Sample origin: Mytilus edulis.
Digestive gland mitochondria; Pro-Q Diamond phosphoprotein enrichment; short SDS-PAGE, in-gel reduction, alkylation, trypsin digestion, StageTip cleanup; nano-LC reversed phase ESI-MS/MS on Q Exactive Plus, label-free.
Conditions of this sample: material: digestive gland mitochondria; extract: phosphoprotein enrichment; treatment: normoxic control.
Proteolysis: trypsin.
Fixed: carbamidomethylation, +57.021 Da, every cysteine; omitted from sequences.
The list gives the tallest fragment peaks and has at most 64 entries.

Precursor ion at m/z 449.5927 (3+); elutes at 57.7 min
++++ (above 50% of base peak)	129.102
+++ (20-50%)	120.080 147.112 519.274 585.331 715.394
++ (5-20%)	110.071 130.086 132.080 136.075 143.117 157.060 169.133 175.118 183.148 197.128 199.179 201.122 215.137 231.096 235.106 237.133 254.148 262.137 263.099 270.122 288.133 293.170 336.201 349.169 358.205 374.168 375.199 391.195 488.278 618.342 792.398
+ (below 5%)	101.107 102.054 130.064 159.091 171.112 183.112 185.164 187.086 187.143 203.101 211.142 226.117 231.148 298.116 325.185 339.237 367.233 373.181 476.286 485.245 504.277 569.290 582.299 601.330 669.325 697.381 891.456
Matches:
  KFDIKPVGLSDK (prob. 99%)
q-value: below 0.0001 | Source protein: Integrin beta (MEDL_31257, A0A8S3S6M3) | Location: 178-189 | Species: Mytilus edulis | Neutral mass: 1345.756 Da | Order not fixed by the main ion series: K1-D3, G8-L9
Labelled peaks: 101.107 -> a1 | 120.080 -> immonium F | 129.102 -> y1-18 | 130.086 -> y1-17 | 147.112 -> y1 | 254.148 -> internal-PVG | 262.137 -> y2 | 339.237 -> internal-IKP | 349.169 -> y3 | 358.205 -> y7^2 | 367.233 -> internal-PVGL | 373.181 -> b3-18 | 374.168 -> b3-17 | 391.195 -> b3 | 476.286 -> a4 | 504.277 -> b4 | 519.274 -> y5 | 569.290 -> internal-PVGLSD | 618.342 -> y6 | 697.381 -> y7-18 | 715.394 -> y7